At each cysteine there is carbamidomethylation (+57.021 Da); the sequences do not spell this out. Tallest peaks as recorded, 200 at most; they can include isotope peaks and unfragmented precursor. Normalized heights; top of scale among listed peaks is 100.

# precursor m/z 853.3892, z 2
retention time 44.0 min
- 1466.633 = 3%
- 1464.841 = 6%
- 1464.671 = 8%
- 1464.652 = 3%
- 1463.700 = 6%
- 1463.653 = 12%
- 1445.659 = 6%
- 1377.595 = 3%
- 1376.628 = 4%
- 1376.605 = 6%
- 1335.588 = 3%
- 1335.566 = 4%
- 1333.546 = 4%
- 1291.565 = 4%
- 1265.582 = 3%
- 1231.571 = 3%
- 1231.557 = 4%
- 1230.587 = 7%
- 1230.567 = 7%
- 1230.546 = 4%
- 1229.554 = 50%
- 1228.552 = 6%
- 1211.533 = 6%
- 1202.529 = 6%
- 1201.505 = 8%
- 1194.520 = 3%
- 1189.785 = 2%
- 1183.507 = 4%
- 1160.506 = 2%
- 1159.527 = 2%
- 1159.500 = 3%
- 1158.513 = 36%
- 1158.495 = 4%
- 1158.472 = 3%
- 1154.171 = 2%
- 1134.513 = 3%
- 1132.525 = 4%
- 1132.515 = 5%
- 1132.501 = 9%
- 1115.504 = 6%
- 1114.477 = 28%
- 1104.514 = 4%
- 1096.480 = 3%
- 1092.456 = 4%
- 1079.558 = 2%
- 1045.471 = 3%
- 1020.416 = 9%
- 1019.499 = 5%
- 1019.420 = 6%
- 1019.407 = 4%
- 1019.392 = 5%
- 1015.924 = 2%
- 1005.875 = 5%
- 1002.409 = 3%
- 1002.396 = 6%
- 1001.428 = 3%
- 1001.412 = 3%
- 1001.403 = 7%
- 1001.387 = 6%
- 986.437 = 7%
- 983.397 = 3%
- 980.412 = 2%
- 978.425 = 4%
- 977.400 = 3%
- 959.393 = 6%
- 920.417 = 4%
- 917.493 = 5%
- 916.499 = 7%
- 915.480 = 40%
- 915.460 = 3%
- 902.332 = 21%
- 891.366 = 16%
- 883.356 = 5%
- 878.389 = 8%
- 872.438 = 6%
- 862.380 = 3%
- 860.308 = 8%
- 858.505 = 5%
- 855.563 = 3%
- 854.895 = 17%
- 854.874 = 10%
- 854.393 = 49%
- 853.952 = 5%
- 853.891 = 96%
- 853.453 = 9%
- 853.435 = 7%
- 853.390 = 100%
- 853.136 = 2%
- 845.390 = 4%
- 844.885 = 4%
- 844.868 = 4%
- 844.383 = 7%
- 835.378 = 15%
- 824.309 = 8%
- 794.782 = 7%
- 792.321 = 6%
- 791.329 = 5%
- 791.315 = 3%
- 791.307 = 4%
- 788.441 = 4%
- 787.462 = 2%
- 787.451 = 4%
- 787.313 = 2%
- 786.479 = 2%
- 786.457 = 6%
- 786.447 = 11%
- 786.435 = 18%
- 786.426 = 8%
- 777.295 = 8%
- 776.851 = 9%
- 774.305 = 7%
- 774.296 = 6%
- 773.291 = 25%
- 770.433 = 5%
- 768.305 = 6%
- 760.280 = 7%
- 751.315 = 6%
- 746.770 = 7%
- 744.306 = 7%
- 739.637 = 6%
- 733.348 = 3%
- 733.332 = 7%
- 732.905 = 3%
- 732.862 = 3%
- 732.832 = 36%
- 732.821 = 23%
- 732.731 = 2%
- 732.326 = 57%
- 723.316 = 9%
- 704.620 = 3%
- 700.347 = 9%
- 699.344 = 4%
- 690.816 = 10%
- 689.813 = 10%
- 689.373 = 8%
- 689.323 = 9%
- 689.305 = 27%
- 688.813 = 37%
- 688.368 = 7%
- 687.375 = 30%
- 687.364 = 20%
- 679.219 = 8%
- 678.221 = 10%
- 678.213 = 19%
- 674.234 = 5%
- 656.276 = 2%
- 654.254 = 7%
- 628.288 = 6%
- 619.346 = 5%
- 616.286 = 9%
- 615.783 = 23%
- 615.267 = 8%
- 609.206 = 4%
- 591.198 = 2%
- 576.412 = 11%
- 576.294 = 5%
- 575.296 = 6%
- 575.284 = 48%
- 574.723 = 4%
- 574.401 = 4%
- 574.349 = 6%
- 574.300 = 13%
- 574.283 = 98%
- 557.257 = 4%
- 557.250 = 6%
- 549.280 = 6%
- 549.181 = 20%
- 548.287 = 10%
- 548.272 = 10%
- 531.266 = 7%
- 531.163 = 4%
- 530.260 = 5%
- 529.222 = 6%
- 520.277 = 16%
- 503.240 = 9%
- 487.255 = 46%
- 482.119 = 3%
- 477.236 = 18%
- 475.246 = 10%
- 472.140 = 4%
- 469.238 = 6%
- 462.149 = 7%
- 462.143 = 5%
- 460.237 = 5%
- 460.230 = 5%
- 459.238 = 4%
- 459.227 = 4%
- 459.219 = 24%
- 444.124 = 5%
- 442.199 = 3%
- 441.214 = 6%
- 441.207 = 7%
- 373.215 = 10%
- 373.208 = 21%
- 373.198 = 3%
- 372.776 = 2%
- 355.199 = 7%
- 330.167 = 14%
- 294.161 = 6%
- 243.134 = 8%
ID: EISFAY(ph)EVLSNPEK
P(correct): 0.99
Could also be: none
Elemental formula: C74H113N16O28P | Monoisotopic mass: 1704.7648 Da | Mass error: -0.5 ppm | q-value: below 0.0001 | Order not fixed by the main ion series: E1-I2, P12-K14
Fragment annotation: 853.390 is precursor++ | 574.283 is y(5)+ | 853.891 is precursor++ M+1 | 732.326 is y(12)++ | 1229.554 is y(10)+ | 854.393 is precursor++ M+2 | 487.255 is y(4)+ | 915.480 is y(8)+ | 688.813 is y(11)++ | 1158.513 is y(9)+ | 732.832 is y(12)++ M+1 | 1114.477 is b(9)-H2O+ | 773.291 is b(6)-H2O+ | 459.219 is b(4)-H2O+ | 732.821 is y(12)++ M+1 | 902.332 is b(7)-H2O+ | 373.208 is y(3)+ | 687.364 is y(6)+ | 786.435 is y(7)+ | 477.236 is b(4)+ | 854.895 is precursor++ M+3 | 520.277 is a(5)+ | 330.167 is b(3)+ | 1463.653 is y(12)+ | 548.272 is b(5)+ | 723.316 is y(12)-H2O++ | 1132.501 is b(9)+ | 243.134 is b(2)+ | 1201.505 is b(10)-H2O+ | 615.267 is y(10)++ | 844.383 is precursor-H2O++ | 1001.403 is b(8)-H2O+ | 355.199 is y(3)-H2O+ | 1230.567 is y(10)+ M+1 | 733.332 is y(12)++ M+2 | 688.368 is y(6)+ M+1 | 774.296 is b(6)-H2O+ M+1 | 1211.533 is y(10)-H2O+ | 1376.605 is y(11)+ | 557.250 is y(5)-NH3+ | 469.238 is y(4)-H2O+ | 1019.420 is b(8)+ | 1445.659 is y(12)-H2O+ | 549.280 is b(5)+ M+1 | 530.260 is b(5)-H2O+ | 462.143 is internal-FAY(ph) | 844.868 is precursor-NH3++ | 844.885 is precursor-H2O++ M+1 | 791.307 is b(6)+ | 845.390 is precursor-H2O++ M+2 | 1231.571 is y(10)+ M+2 | 1464.652 is y(12)+ M+1

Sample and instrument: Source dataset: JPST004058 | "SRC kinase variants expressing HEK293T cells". Source organism: Homo sapiens. Experimental condition: strain: HEK293T; material: cell lysate; extract: TiO2 phosphopeptide enrichment. The proteins underwent trypsin digestion.